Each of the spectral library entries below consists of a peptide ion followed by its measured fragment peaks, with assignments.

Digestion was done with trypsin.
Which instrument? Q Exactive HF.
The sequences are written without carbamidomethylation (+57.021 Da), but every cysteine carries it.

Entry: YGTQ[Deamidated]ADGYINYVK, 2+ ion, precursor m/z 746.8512
110.072	1556,
120.081	3496,
129.102	8256 <y1-H2O>,
136.076	9999 <immonium Y>,
147.113	3144 <y1>,
159.091	1410,
173.128	1208,
175.119	1703,
200.139	938 <internal IN-CO>,
201.123	1047,
221.092	1968 <b2>,
228.134	1188 <internal IN>,
231.097	1098 <internal TQ[Deamidated]>,
244.093	578 <internal ADG>,
246.181	827 <y2>,
258.144	489,
270.108	605,
276.134	530,
278.113	644 <internal NY>,
304.129	724 <b3-H2O>,
310.176	295,
322.139	619 <b3>,
336.118	258 <internal DGY>,
341.145	292,
391.197	397 <internal YIN>,
405.174	262,
407.157	302 <internal ADGY>,
409.244	516 <y3>,
417.189	288,
421.186	312,
433.172	318 <b4-H2O>,
523.287	1003 <y4>,
636.373	641 <y5>,
799.424	240,
856.454	870 <y7>,
937.386	2091,
971.481	1186 <y8>,
1042.519	1227 <y9>,
1171.564	516 <y10>,
1329.634	369 <y12>
Assignment confidence: high, 99%

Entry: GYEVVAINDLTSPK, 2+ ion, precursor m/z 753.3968
110.071	1030,
120.081	1570,
129.102	1926 <y1-H2O>,
136.075	6894 <immonium Y>,
147.113	1852 <y1>,
155.081	950,
173.128	1362,
183.113	1059,
193.097	9999 <a2>,
201.123	2348 <internal EV-CO>,
221.092	8822 <b2>,
226.118	1095,
229.118	1728 <internal EV>,
244.165	2427 <y2>,
248.160	936,
268.165	1032,
297.155	1088,
306.119	2339,
331.197	2008 <y3>,
350.134	6645 <b3>,
377.193	1545,
405.187	1384,
432.245	1113 <y4>,
449.203	2649 <b4>,
545.330	969 <y5>,
552.256	1393,
581.825	1819,
651.322	1108,
722.359	1763,
737.418	1631,
761.388	1531,
774.397	2527 <y7>,
887.481	2771 <y8>,
907.522	1202,
958.519	6054 <y9>,
1057.587	4677 <y10>,
1139.585	1197,
1156.654	1442 <y11>,
1162.650	1286,
1219.663	976
Assignment confidence: high, 99%

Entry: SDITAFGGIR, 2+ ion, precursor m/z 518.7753
72.081	1272,
84.081	743,
86.097	9999 <immonium L/I>,
120.081	1455 <immonium F>,
129.102	927,
136.076	1177,
147.113	472,
157.061	435,
175.119	798 <y1>,
187.144	405 <internal IT-CO>,
201.123	419 <internal DI-CO>,
203.066	954 <b2>,
215.139	533 <internal IT>,
228.134	132 <internal GGI>,
229.118	151 <internal DI>,
233.165	127,
249.159	119,
260.196	104,
268.165	119,
288.155	106 <a3>,
299.061	294,
316.149	260 <b3>,
345.224	154 <y3>,
357.140	161,
385.219	106 <y4-NH3>,
399.186	231 <b4-H2O>,
402.245	771 <y4>,
417.196	202 <b4>,
470.224	121 <b5-H2O>,
532.288	108 <y5-NH3>,
549.313	1301 <y5>,
620.350	1433 <y6>,
721.397	2351 <y7>,
834.481	307 <y8>
Assignment confidence: high, 99%